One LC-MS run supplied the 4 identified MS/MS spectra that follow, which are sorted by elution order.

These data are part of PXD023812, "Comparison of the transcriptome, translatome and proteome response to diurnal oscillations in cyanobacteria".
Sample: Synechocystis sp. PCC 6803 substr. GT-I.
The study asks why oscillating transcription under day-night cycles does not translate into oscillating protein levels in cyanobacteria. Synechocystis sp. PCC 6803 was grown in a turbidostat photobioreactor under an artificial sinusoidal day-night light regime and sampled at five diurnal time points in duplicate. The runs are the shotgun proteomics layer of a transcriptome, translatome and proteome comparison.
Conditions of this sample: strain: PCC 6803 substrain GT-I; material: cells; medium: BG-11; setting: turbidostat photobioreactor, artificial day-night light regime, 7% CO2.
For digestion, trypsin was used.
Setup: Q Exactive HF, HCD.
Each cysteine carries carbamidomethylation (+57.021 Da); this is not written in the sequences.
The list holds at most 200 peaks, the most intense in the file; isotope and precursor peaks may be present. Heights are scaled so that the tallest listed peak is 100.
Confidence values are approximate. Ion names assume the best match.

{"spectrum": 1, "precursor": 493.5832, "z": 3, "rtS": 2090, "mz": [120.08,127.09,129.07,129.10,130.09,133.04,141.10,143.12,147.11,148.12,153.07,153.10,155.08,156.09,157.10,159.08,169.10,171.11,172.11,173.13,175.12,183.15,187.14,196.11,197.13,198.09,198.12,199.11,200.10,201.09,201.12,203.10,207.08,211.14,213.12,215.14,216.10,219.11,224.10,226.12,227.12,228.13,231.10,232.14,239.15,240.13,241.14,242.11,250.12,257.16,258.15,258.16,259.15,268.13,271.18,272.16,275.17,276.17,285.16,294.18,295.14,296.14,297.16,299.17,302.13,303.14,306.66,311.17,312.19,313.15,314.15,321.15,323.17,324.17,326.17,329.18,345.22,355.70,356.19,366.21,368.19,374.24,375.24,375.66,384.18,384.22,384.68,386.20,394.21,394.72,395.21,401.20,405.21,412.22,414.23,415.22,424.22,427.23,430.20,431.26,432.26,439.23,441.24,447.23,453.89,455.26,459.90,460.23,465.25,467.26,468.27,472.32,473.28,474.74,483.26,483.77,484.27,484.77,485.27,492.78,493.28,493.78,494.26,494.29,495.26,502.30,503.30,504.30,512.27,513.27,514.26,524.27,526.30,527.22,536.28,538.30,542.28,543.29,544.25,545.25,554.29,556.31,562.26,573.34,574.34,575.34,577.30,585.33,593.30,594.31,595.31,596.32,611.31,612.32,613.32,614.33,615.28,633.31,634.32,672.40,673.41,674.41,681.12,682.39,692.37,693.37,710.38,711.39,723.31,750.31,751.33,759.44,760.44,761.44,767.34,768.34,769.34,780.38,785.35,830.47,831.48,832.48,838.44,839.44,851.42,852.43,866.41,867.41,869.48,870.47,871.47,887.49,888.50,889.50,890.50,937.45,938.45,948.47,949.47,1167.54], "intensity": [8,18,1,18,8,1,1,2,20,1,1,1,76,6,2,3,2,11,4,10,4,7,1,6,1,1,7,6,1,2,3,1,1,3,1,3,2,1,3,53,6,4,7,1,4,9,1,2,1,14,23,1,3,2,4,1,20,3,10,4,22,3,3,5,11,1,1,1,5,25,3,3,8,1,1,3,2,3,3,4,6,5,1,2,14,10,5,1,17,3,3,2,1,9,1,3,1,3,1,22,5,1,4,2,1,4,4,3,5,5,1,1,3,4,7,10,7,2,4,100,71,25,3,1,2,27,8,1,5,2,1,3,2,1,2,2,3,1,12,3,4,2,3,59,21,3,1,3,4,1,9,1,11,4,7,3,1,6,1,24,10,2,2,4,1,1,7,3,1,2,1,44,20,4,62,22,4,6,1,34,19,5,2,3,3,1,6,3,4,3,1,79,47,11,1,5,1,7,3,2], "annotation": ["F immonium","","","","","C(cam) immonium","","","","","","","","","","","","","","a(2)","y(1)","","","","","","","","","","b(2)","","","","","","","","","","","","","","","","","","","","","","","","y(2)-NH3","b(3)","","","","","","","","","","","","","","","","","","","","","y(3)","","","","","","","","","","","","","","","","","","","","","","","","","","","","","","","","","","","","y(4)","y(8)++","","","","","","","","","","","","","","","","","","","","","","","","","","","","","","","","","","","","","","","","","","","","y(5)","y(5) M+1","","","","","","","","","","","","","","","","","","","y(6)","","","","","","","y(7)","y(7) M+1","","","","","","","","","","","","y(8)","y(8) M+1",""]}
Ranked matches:
1. TVASTAPAFCQGIR | strong
Precursor error: -4.7 ppm | Backbone bonds with an ion: 9 of 13

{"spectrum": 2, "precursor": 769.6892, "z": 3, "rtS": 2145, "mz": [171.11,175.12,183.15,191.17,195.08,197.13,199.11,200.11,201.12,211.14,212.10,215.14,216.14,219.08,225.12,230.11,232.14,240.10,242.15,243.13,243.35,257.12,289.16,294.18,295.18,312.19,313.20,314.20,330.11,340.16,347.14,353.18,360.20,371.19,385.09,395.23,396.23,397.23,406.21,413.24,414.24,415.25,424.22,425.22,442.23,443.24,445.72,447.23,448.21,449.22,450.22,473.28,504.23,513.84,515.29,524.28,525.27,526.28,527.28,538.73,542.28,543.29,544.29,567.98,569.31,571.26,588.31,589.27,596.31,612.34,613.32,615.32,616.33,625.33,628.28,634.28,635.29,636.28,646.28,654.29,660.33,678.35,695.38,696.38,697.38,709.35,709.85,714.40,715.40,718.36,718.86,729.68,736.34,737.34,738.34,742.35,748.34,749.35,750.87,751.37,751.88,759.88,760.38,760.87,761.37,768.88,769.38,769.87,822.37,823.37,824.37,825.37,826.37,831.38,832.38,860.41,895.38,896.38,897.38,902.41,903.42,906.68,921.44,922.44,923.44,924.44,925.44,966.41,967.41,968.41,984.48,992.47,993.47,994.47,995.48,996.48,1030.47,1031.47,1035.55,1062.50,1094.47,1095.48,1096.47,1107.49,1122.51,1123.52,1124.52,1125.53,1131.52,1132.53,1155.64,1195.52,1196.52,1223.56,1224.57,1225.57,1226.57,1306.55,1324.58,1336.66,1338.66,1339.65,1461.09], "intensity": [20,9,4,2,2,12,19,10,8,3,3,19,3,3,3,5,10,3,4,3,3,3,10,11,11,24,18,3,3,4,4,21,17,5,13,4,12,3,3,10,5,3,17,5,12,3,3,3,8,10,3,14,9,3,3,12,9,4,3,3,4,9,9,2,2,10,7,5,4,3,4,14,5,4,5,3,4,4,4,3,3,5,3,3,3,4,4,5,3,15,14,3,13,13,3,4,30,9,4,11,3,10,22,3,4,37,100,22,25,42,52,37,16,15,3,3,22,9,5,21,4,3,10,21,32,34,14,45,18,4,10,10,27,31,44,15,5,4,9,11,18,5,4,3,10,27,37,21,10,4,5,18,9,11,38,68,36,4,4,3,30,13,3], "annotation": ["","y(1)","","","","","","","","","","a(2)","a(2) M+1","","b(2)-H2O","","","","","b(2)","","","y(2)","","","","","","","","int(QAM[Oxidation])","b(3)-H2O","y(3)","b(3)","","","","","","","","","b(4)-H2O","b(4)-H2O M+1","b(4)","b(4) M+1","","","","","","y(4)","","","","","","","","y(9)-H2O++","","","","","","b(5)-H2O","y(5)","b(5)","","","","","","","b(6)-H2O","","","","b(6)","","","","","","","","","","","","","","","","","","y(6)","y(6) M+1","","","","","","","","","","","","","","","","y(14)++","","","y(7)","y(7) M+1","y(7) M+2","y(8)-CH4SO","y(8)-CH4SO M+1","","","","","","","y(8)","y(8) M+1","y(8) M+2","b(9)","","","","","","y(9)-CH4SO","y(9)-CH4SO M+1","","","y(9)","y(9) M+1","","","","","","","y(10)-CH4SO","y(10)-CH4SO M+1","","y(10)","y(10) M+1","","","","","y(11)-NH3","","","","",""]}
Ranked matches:
1. EIQAM[Oxidation]GPLQQTQAM[Oxidation]CDLANR | very strong
Precursor error: +0.2 ppm | Backbone bonds with an ion: 16 of 19

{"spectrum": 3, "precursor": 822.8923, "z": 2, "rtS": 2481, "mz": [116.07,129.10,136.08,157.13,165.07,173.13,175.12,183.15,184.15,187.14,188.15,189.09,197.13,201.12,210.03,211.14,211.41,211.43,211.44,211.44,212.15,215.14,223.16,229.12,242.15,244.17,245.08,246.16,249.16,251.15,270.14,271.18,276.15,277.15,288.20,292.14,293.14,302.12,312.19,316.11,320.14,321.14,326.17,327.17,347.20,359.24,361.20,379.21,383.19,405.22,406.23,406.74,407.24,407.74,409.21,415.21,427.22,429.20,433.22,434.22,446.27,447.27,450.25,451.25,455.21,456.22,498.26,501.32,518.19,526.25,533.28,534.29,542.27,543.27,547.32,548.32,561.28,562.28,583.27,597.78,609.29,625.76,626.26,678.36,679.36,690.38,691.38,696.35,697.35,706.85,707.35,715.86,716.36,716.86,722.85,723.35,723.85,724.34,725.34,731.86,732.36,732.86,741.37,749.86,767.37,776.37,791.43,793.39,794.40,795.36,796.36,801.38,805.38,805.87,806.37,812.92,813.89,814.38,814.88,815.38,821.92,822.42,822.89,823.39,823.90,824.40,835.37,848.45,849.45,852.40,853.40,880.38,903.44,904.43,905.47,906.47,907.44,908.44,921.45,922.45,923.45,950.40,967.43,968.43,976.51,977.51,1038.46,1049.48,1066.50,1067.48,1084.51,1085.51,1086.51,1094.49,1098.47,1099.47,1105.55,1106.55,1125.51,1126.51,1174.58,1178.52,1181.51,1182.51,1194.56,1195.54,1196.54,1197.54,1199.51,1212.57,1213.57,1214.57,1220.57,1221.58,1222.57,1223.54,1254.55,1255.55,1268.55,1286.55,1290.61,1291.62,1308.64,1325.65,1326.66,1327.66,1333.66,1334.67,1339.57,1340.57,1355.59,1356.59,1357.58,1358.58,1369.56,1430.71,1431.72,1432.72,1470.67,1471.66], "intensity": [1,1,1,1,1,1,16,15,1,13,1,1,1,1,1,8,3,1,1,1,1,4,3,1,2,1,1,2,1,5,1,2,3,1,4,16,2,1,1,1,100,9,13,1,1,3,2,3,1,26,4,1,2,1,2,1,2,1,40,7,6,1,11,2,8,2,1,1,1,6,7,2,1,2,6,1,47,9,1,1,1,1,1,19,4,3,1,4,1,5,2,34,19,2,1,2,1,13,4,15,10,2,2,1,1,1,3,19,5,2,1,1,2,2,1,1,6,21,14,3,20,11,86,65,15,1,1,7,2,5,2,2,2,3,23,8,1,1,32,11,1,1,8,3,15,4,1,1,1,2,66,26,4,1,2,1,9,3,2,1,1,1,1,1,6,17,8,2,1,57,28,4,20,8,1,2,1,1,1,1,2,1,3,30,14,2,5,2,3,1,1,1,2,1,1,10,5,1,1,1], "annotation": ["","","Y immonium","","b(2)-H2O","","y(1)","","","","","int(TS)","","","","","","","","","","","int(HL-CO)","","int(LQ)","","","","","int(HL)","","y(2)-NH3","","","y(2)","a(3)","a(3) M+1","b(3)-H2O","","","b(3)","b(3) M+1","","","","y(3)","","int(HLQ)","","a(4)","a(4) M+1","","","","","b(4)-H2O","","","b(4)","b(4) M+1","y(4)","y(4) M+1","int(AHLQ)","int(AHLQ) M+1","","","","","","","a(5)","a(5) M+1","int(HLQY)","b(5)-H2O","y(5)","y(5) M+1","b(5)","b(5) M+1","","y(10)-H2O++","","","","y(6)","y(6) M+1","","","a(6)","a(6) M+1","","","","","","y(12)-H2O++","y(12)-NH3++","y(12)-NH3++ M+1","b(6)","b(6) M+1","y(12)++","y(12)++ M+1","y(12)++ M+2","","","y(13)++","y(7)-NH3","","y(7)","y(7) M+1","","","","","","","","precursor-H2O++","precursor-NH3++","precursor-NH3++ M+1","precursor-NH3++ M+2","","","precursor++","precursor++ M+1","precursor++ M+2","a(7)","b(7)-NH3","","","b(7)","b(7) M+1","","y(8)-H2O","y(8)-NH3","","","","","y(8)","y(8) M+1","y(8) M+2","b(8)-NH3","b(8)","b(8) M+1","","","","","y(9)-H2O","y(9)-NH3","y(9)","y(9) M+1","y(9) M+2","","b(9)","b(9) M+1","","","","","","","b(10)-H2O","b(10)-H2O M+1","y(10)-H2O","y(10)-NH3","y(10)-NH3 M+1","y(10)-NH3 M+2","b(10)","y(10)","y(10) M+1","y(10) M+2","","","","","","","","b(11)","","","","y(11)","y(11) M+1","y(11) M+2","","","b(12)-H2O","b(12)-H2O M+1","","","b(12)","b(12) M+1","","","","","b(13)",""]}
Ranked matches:
1. [Gln->pyro-Glu]-QAHLQYQDMTSAIR | very strong
Precursor error: -1.5 ppm | Backbone bonds with an ion: 13 of 13

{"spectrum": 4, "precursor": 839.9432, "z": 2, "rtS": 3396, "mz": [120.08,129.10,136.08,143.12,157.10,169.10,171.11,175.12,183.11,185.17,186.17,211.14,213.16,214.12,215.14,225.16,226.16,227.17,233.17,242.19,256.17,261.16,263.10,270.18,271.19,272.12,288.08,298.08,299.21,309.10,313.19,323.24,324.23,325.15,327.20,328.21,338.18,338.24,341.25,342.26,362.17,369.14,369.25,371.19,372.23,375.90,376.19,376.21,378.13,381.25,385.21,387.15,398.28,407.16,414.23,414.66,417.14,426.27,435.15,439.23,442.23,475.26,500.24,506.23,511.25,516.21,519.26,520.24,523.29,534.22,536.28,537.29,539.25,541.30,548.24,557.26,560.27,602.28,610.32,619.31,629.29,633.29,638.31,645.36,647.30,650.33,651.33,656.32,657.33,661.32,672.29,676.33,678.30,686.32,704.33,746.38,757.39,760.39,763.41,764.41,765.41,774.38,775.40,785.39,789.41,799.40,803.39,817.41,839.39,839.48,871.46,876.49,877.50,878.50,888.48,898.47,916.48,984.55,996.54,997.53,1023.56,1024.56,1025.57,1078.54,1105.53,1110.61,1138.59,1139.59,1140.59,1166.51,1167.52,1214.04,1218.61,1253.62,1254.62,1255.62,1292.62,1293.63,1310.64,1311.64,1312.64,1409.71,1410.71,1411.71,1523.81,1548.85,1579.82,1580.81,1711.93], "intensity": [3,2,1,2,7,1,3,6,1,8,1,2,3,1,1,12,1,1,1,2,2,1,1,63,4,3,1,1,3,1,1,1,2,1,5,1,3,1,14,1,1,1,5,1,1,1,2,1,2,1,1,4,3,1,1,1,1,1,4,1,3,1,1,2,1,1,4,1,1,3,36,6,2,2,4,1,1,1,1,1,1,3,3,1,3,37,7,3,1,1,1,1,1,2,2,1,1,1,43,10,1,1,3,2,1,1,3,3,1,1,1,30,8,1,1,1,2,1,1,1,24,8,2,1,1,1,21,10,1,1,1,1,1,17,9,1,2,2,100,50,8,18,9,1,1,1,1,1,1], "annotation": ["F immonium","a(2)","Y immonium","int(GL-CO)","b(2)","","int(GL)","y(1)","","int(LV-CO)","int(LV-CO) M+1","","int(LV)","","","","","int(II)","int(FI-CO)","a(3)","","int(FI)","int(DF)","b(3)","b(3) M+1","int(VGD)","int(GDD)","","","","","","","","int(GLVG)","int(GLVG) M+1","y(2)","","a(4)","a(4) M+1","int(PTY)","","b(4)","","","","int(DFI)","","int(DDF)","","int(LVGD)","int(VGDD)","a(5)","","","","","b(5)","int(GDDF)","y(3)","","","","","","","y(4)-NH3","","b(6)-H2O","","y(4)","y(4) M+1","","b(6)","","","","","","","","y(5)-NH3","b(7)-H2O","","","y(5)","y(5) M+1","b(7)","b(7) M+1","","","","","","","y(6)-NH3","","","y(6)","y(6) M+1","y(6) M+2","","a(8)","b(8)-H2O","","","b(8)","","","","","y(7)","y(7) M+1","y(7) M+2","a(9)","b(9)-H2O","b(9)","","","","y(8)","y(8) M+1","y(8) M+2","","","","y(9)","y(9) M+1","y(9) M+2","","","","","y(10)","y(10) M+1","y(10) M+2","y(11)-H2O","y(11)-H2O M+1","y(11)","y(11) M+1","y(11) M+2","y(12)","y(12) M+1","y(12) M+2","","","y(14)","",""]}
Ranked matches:
1. VGLVGDDFIINPTYR | very strong
Precursor error: -0.5 ppm | Backbone bonds with an ion: 14 of 14